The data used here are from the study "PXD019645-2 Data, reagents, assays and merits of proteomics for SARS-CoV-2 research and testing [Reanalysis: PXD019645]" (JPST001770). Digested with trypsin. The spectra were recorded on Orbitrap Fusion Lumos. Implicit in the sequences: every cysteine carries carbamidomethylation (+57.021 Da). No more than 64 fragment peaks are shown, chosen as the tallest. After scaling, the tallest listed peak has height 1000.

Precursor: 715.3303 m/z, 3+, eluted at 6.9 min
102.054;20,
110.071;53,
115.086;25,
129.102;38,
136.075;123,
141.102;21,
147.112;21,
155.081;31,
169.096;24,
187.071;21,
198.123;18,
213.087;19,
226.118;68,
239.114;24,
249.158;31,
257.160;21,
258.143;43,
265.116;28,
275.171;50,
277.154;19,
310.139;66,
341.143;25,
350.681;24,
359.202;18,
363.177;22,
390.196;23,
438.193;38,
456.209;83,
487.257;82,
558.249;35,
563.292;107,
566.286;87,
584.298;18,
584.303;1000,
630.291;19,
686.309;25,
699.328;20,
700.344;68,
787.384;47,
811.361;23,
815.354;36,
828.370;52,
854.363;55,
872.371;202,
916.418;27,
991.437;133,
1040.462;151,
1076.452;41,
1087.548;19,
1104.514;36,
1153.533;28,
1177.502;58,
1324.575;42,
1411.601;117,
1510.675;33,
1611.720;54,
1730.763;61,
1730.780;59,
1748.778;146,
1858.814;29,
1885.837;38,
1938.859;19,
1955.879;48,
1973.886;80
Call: NDKEAAGEGPALYEDPPDQK (prob. 99%)
Mods: none; Calculated mass: 2142.9706 Da; Mass error: -0.7 ppm; Share of listed intensity explained: 64%
Fragment matches: E immonium 102.054 | y1-H2O+ 129.102 | Y immonium 136.075 | int PA-CO 141.102 | y1+ 147.112 | int GP 155.081 | int PA 169.096 | int GE 187.071 | int DP 213.087 | int GPA 226.118 | int LY-CO 249.158 | y2-H2O+ 257.160 | y2-NH3+ 258.143 | y2+ 275.171 | int LY 277.154 | int DPP 310.139 | b3-NH3+ 341.143 | y3+ 390.196 | y4+ 487.257 | b5+ 558.249 | y5-H2O+ 566.286 | y5+ 584.303 | b7+ 686.309 | y6+ 699.328 | b8+ 815.354 | y7+ 828.370 | b9-H2O+ 854.363 | b9+ 872.371 | y8+ 991.437 | b11+ 1040.462 | y9+ 1104.514 | b12+ 1153.533